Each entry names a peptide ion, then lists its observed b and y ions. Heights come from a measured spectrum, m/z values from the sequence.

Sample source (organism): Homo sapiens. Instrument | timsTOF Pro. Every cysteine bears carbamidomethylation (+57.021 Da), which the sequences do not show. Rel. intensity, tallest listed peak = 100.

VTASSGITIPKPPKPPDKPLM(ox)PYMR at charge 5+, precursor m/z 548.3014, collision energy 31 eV
272.160 54 b3
359.193 33 b4
446.225 60 b5
526.275 73 y8^2+
566.276 94 y4
632.315 61 y10^2+
680.841 70 y11^2+
713.311 54 y5
793.415 65 y13^2+
841.941 42 y14^2+
905.989 100 y15^2+
923.448 60 y7
954.515 58 y16^2+
1051.543 47 y8

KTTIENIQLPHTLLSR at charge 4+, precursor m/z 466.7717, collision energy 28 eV
230.150 10 b2
287.166 11 b5^2+
331.198 14 b3
344.187 11 b6^2+
363.716 32 y6^2+
375.235 30 y3
412.243 80 y7^2+
444.282 46 b4
468.785 20 y8^2+
488.319 34 y4
532.814 21 y9^2+
573.324 8 b5
589.356 83 y10^2+
589.367 100 y5
687.367 47 b6
710.899 17 y12^2+
726.426 38 y6
800.451 24 b7
823.478 53 y7
936.562 18 y8
1064.621 11 y9

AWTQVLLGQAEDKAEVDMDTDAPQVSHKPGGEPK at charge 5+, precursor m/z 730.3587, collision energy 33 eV
359.171 48 b3
487.230 51 b4
487.251 100 y5
584.304 31 y6
586.298 52 b5
630.838 73 y12^2+
699.382 45 b6
723.870 73 y14^2+
774.394 79 y15^2+
812.466 66 b7
831.908 7 y16^2+
869.488 26 b8
870.452 23 b16^2+
927.965 95 b17^2+
936.490 25 y9

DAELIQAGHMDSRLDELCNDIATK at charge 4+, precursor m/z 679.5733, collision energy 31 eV
248.160 77 y2
316.114 69 b3
319.198 42 y3
432.282 22 y4
542.282 100 b5
547.309 87 y5
661.352 30 y6
767.880 90 y13^2+
821.382 72 y7
891.410 98 b16^2+
934.466 90 y8
959.443 84 y16^2+
987.954 50 y17^2+
1023.473 66 y18^2+

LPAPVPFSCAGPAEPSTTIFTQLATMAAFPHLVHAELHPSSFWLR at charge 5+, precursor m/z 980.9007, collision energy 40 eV
474.282 35 y3
789.912 51 y13^2+
846.454 100 y14^2+
963.510 90 y16^2+
1072.563 77 y18^2+

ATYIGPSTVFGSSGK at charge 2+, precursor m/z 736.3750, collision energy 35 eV
336.155 27 b3
378.198 32 y4
435.220 22 y5
449.239 30 b4
506.261 26 b5
582.288 28 y6
681.357 18 y7
782.404 35 y8
791.393 23 b8
869.436 23 y9
890.462 9 b9
966.489 47 y10
1023.511 100 y11
1136.595 25 y12

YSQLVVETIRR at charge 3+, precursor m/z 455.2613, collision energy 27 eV
251.103 66 b2
387.235 71 y6^2+
436.769 100 y7^2+
493.311 71 y8^2+
557.341 52 y9^2+
600.857 76 y10^2+
674.394 89 y5
773.463 38 y6
985.615 41 y8

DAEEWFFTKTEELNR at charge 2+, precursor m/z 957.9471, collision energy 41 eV
316.114 27 b3
402.246 47 y3
445.157 63 b4
531.289 33 y4
631.236 29 b5
660.331 44 y5
761.379 80 y6
778.304 24 b6
889.474 8 y7
925.373 100 b7
990.521 17 y8
1137.590 80 y9
1255.563 54 b10
1284.658 54 y10

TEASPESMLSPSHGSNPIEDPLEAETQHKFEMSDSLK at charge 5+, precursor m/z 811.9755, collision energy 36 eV
231.098 70 b2
302.135 43 b3
347.229 41 y3
389.167 80 b4
549.288 71 y5
611.300 67 y10^2+
615.262 52 b6
680.328 78 y6
702.294 42 b7
725.853 70 y12^2+
790.375 67 y13^2+
806.849 69 b16^2+
825.893 62 y14^2+
833.335 48 b8
890.415 44 y15^2+
911.917 89 b18^2+
946.419 8 b9
946.957 100 y16^2+
956.439 39 y8
976.439 58 b19^2+
995.483 62 y17^2+
1033.451 57 b10
1033.952 84 b20^2+
1052.996 82 y18^2+
1084.534 29 y9
1117.518 64 y19^2+
1221.593 60 y10
1624.246 8 b30^2+

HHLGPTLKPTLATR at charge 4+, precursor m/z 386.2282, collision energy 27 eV
275.125 100 b2
276.167 68 y2
347.204 44 y3
388.209 55 b3
445.231 41 b4
460.288 82 y4
549.338 12 y10^2+
561.336 55 y5
658.388 80 y6
756.415 48 b7
786.483 62 y7

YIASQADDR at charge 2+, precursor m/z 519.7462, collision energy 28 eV
290.146 49 y2
405.173 67 y3
476.210 66 y4
604.269 59 y5
691.301 100 y6
762.338 79 y7
875.422 67 y8